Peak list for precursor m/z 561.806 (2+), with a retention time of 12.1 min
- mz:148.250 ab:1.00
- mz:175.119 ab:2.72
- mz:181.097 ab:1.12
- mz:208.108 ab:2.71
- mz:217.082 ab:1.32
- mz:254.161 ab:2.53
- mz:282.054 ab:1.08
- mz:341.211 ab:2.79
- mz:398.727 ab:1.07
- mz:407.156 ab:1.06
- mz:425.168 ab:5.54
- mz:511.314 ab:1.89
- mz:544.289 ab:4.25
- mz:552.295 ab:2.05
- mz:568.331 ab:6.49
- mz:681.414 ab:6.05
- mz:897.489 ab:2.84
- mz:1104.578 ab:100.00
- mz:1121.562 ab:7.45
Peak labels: 175.119 y1 | 511.314 y4 | 568.331 y5 | 681.414 y6 | 341.211 y6²⁺ | 398.727 y7²⁺ | 897.489 y8 | 208.108 b2-H2O | 425.168 b4-NH3
Candidate peptides:
* QPTDLGAHKR	near certain
Mods: none; Monoisotopic mass: 1121.5942 Da; Share of listed intensity explained: 21%; Backbone bonds with an ion: 6 of 9; Protein match: Interferon regulatory factor 2-binding protein 2 (IRF2BP2, Q7Z5L9); Measured neutral mass: 1121.597 Da; Residues whose order the peaks leave open: Q1-P2, A7-K9

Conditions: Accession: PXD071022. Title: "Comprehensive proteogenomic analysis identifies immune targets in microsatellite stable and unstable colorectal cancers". The sample was prepared from Homo sapiens. No protease was added before measurement. Mass spectrometer used: Orbitrap Ascend.